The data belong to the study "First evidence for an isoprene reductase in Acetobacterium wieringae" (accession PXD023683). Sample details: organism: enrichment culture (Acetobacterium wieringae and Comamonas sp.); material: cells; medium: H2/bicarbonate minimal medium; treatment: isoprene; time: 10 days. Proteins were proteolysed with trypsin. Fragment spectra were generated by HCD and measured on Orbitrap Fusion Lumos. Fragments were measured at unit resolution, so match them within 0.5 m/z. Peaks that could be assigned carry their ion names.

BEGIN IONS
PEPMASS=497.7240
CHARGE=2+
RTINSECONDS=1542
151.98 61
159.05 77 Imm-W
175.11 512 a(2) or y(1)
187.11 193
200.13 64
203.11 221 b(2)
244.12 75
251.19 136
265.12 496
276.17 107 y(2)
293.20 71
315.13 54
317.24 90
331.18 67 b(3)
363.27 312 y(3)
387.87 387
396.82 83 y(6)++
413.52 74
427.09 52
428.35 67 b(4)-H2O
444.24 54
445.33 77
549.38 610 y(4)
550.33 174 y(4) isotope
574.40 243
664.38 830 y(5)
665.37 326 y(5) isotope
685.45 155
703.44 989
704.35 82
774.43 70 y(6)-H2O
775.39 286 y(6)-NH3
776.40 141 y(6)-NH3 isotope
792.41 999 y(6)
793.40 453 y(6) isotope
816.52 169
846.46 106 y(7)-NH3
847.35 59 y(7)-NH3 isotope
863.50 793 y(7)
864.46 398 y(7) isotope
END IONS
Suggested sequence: MAQDWSTR
Estimated probability: 99%
Mods: none
Formula: C41H63N13O14S
Monoisotopic mass: 993.4338 Da
Error: -0.4 ppm
Cleavages seen: 6 of 7
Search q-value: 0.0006